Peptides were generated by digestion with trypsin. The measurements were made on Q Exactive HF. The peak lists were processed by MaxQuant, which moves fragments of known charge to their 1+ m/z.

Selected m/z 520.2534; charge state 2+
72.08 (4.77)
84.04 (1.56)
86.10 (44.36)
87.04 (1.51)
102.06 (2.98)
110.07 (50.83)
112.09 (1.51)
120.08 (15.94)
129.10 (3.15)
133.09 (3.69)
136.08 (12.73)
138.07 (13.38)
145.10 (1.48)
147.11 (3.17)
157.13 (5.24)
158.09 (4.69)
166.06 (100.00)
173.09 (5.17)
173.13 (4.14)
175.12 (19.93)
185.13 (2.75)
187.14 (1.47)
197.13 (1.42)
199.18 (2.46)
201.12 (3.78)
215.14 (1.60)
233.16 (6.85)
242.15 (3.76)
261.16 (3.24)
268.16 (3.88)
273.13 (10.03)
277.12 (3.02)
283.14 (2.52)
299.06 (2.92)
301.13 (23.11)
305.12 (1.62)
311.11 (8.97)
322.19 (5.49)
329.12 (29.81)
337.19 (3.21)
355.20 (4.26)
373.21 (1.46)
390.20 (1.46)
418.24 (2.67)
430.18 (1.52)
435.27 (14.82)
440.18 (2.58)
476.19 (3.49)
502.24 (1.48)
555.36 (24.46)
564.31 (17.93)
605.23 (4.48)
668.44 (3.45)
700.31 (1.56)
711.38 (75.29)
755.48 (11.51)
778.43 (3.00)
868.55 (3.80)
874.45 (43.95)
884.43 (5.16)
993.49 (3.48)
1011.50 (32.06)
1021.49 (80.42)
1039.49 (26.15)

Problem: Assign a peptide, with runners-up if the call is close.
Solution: (+27.99)-HYFELFR, high

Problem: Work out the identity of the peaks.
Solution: 175.12 = y(1) | 322.19 = y(2) | 435.27 = y(3) | 564.31 = y(4) | 711.38 = y(5) | 874.45 = y(6) | 166.06 = b(1) | 329.12 = b(2) | 476.19 = b(3) | 605.23 = b(4) | 158.09 = y(1)-17 | 418.24 = y(3)-17 | 311.11 = b(2)-18 | 700.31 = b(5)-18 | 138.07 = a(1) | 301.13 = a(2) | 1039.49 = precursor | 233.16 = int(LF-28) | 261.16 = int(LF) | 277.12 = int(FE) | 390.20 = int(FEL) | 440.18 = int(YFE) | 84.04 = immonium E-18 | 86.10 = immonium L/I | 102.06 = immonium E | 110.07 = immonium H | 112.09 = immonium R-17 | 120.08 = immonium F | 136.08 = immonium Y

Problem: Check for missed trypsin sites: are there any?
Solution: It has none.

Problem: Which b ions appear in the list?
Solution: b1, b2, b3 and b4.